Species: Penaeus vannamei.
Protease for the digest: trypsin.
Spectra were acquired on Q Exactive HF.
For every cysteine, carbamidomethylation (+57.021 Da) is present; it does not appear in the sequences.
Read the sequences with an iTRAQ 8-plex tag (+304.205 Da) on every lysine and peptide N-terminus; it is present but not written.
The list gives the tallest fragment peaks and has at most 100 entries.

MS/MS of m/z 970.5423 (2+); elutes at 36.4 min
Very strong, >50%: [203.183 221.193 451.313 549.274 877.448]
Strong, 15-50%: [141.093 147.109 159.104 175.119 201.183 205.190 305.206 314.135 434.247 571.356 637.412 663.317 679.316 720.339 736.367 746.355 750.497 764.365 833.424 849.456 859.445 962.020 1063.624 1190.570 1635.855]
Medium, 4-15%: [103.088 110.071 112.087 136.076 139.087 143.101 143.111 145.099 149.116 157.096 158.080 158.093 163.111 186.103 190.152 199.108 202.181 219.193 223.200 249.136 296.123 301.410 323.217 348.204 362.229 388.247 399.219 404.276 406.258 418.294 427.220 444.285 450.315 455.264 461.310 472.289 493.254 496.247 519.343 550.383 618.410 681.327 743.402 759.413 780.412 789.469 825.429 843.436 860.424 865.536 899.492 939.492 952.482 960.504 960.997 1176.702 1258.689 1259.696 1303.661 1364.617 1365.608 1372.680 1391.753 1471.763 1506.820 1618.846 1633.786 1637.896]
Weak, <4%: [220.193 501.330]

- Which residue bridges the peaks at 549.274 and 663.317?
  A residue mass of 114.043, that of asparagine (N), matches the observed gap of 114.043.

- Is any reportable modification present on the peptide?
  No, nothing to report.

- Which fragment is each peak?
  451.31 is y1 +K; 550.38 is y2 +V; 637.41 is y3 +S; 750.50 is y4 +I; 1063.62 is y7 +PTD; 1176.70 is y8 +L; 1506.82 is y11 +DNT; 434.25 is b1 +E; 549.27 is b2 +D; 663.32 is b3 +N; 764.37 is b4 +T; 877.45 is b5 +L; 1190.57 is b8 +PTD; 1303.66 is b9 +I; 746.36 is b4-H2O; 859.45 is b5-H2O; 860.42 is b5-NH3; 1372.68 is b10-H2O; 1471.76 is b11-H2O; 406.26 is a1; 736.37 is a4; 849.46 is a5; 962.02 is prec-NH3++

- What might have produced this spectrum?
  EDNTLPTDISVK (secure, 99%)

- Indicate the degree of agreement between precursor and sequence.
  The m/z calculates to 970.5434, so the error is -1.2 ppm.

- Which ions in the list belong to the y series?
  y1, y2, y3, y4, y7, y8 and y11.

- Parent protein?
  Aminopeptidase (C7M84_014558, A0A423ST31), residues 540 to 551.